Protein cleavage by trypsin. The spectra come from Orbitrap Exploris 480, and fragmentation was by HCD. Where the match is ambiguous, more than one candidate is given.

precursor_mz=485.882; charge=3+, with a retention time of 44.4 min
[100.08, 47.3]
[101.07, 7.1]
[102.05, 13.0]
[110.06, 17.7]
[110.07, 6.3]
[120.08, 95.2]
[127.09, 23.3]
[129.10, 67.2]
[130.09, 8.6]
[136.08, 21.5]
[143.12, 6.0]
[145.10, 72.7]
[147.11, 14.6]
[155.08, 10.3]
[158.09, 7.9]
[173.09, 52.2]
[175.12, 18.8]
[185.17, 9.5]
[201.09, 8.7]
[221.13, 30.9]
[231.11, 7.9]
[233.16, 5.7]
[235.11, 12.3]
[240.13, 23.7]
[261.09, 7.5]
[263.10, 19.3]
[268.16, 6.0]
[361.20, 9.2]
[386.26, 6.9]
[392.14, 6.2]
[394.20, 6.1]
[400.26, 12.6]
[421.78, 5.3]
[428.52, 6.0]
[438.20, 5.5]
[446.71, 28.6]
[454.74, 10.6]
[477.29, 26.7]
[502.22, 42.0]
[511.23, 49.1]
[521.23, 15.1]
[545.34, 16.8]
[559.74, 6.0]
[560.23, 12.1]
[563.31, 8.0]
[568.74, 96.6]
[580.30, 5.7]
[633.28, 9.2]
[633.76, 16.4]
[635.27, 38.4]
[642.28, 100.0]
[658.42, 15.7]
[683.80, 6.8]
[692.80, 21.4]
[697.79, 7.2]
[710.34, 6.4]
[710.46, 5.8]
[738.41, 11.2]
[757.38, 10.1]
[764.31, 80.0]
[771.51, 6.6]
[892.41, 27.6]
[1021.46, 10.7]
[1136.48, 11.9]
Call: ATFDEKENC(+57.02)WR
Confidence: 99%
Runners-up: none
Calculated monoisotopic mass: 1454.6249 Da | Intensity explained: 64% | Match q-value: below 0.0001 | Neutral mass: 1454.624 Da | Order not fixed by the main ion series: none
Peak labels:
[100.08, 47.3] none
[101.07, 7.1] none
[102.05, 13.0] imm E
[110.06, 17.7] none
[110.07, 6.3] none
[120.08, 95.2] imm F
[127.09, 23.3] none
[129.10, 67.2] none
[130.09, 8.6] none
[136.08, 21.5] none
[143.12, 6.0] none
[145.10, 72.7] a2
[147.11, 14.6] none
[155.08, 10.3] b2-H2O
[158.09, 7.9] y1-NH3
[173.09, 52.2] b2
[175.12, 18.8] y1
[185.17, 9.5] none
[201.09, 8.7] none
[221.13, 30.9] none
[231.11, 7.9] none
[233.16, 5.7] none
[235.11, 12.3] internal-FD-CO
[240.13, 23.7] none
[261.09, 7.5] none
[263.10, 19.3] internal-FD
[268.16, 6.0] none
[361.20, 9.2] y2
[386.26, 6.9] none
[392.14, 6.2] internal-FDE
[394.20, 6.1] none
[400.26, 12.6] none
[421.78, 5.3] none
[428.52, 6.0] none
[438.20, 5.5] y6-NH3(2+)
[446.71, 28.6] y6(2+)
[454.74, 10.6] none
[477.29, 26.7] none
[502.22, 42.0] y7-H2O(2+)
[511.23, 49.1] y7(2+)
[521.23, 15.1] y3
[545.34, 16.8] none
[559.74, 6.0] y8-H2O(2+)
[560.23, 12.1] y8-NH3(2+)
[563.31, 8.0] none
[568.74, 96.6] y8(2+)
[580.30, 5.7] none
[633.28, 9.2] none
[633.76, 16.4] y9-NH3(2+)
[635.27, 38.4] y4
[642.28, 100.0] y9(2+)
[658.42, 15.7] none
[683.80, 6.8] y10-H2O(2+)
[692.80, 21.4] y10(2+)
[697.79, 7.2] none
[710.34, 6.4] none
[710.46, 5.8] none
[738.41, 11.2] none
[757.38, 10.1] none
[764.31, 80.0] y5
[771.51, 6.6] none
[892.41, 27.6] y6
[1021.46, 10.7] y7
[1136.48, 11.9] y8